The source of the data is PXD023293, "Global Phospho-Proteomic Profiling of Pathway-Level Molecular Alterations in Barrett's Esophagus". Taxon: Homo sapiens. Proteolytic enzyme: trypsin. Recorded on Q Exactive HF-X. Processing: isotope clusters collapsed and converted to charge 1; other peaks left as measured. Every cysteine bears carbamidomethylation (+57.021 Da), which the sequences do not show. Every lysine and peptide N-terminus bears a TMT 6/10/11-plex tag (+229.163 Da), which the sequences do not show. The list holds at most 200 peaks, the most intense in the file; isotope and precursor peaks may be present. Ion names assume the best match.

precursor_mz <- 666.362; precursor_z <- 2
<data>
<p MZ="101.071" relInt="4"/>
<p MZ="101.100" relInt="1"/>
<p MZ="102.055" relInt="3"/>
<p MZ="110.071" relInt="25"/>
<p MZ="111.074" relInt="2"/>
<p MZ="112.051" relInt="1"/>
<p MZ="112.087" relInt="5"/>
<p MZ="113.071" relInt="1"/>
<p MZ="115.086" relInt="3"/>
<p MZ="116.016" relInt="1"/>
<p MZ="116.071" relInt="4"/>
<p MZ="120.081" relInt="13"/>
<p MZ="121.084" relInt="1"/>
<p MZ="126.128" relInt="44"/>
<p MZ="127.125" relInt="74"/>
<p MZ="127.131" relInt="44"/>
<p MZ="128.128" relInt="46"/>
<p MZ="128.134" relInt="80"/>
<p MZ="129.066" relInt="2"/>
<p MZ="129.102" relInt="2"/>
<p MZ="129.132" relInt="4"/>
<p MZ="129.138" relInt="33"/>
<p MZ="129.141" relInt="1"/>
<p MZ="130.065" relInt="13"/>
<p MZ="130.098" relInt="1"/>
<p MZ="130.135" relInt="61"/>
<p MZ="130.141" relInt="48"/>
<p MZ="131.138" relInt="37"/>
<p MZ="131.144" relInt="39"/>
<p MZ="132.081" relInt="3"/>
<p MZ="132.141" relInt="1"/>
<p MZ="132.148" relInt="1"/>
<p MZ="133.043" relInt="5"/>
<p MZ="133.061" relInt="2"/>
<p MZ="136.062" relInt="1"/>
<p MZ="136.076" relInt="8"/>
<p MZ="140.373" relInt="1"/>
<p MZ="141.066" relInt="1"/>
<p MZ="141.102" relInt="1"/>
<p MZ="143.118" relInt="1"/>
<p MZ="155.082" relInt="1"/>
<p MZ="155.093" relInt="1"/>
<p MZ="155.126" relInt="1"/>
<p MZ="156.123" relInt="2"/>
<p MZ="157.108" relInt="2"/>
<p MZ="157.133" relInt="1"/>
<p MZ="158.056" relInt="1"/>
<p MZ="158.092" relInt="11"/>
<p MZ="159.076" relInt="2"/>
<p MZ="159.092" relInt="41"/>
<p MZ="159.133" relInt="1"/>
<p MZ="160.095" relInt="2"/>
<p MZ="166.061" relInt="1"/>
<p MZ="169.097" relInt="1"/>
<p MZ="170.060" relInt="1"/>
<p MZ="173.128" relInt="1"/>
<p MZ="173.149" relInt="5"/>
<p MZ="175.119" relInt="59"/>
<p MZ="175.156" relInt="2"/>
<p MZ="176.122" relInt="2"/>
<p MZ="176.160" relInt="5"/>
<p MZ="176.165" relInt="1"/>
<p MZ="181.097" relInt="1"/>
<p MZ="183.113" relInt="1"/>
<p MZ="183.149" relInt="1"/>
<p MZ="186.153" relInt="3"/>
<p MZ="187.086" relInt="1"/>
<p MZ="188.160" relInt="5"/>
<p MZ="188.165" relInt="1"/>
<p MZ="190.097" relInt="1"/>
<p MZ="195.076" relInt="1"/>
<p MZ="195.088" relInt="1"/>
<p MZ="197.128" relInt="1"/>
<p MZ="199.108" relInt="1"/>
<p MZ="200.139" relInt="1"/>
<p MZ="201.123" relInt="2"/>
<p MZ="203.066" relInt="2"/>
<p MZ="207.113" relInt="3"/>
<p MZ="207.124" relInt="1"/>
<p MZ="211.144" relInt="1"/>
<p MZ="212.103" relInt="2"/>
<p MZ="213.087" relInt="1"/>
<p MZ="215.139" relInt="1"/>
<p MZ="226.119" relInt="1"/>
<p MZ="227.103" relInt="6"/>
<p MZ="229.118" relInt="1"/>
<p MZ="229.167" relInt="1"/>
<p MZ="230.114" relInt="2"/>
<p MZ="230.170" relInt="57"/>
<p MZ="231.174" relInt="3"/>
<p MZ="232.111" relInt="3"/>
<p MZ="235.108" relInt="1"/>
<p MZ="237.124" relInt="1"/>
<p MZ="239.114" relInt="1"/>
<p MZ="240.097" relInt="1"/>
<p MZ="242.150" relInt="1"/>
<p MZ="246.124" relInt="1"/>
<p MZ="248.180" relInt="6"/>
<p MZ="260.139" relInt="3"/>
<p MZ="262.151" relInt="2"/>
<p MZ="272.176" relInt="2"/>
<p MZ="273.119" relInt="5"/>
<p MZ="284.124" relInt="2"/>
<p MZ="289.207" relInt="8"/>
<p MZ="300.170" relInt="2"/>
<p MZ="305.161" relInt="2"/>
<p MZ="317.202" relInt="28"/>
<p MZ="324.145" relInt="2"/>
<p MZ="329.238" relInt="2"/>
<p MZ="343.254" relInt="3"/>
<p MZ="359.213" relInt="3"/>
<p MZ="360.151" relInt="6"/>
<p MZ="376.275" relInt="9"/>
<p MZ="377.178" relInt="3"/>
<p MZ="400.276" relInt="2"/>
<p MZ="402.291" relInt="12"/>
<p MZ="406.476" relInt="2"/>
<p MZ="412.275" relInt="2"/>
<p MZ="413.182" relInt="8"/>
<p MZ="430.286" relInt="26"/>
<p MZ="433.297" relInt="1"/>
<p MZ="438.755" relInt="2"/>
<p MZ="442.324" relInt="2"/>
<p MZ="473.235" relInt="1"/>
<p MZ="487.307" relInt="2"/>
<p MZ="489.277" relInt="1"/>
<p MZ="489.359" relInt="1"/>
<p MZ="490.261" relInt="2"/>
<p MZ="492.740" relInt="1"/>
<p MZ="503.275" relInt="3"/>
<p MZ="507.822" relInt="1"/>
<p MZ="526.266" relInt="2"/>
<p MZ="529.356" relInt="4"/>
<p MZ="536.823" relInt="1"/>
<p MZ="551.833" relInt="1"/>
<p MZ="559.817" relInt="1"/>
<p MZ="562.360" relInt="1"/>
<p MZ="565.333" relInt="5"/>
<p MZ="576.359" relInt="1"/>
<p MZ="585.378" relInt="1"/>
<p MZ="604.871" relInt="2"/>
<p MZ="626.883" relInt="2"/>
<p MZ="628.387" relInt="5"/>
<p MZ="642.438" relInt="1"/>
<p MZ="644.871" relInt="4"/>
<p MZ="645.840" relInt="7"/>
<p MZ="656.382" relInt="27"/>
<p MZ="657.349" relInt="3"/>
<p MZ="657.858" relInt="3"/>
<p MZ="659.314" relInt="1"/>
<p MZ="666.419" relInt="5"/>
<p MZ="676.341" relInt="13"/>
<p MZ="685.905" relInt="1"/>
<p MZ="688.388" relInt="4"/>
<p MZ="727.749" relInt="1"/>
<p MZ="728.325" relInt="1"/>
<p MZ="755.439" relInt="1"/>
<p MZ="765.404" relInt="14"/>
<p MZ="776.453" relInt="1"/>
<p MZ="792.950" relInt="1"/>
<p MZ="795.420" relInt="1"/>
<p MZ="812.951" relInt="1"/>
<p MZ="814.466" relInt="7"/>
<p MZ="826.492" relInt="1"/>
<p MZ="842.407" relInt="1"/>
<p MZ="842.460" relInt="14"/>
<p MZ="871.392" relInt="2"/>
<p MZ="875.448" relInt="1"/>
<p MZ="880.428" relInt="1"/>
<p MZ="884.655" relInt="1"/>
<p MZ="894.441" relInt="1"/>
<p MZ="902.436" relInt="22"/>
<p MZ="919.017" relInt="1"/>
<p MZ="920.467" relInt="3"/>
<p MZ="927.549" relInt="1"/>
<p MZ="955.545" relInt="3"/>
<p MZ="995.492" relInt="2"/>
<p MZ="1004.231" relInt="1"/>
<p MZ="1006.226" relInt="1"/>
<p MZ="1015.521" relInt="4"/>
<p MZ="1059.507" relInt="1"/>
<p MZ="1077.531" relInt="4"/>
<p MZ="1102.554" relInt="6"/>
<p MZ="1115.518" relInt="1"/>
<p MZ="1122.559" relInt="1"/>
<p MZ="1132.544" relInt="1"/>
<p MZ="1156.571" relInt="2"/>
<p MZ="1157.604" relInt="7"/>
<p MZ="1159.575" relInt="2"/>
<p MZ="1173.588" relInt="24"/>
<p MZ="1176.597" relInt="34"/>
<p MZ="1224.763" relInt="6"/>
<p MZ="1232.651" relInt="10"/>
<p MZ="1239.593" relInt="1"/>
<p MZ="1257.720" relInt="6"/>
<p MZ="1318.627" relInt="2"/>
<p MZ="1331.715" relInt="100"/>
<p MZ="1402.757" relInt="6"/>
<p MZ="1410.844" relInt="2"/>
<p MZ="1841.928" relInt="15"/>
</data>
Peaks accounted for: 175.119 (y1 +R) | 377.178 (y3 +SD) | 490.261 (y4 +L) | 676.341 (y5 +W) | 902.436 (y7 +PE) | 1015.521 (y8 +L) | 317.202 (b1 +S) | 430.286 (b2 +L) | 656.382 (b4 +PE) | 842.460 (b5 +W) | 955.545 (b6 +L) | 1157.604 (b8 +SD) | 157.108 (y1-H2O) | 158.092 (y1-NH3) | 273.119 (y2-NH3) | 360.151 (y3-NH3) | 473.235 (y4-NH3) | 237.124 (y4-NH3 2+) | 659.314 (y5-NH3) | 412.275 (b2-H2O) | 289.207 (a1) | 402.291 (a2) | 628.387 (a4) | 814.466 (a5) | 927.549 (a6) | 657.349 (prec-H2O 2+) | 1331.715 (prec) | 413.182 (internal PEW) | 526.266 (internal LPEW) | 728.325 (internal PEWLSD) | 102.055 (immonium E) | 112.087 (immonium R-NH3) | 159.092 (immonium W) | 230.170 (intact tag) | 126.128 (tag reporter) | 127.125 (tag reporter) | 127.131 (tag reporter) | 128.128 (tag reporter) | 128.134 (tag reporter) | 129.132 (tag reporter) | 129.138 (tag reporter) | 129.141 (tag reporter) | 130.135 (tag reporter) | 130.141 (tag reporter) | 131.138 (tag reporter) | 131.144 (tag reporter) | 132.141 (tag reporter 13C) | 132.148 (tag reporter 13C) | 160.095 (immonium W 13C) | 176.122 (y1 13C) | 231.174 (intact tag 13C)
Top hit: SLPEWLSDR, almost certain
Molecular formula: C57[13C]4H95N14[15N]O18; Explained intensity: 70%; Backbone bonds with an ion: 6 of 8; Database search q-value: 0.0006; Protein's organism: Homo sapiens; Precursor neutral mass: 1330.709 Da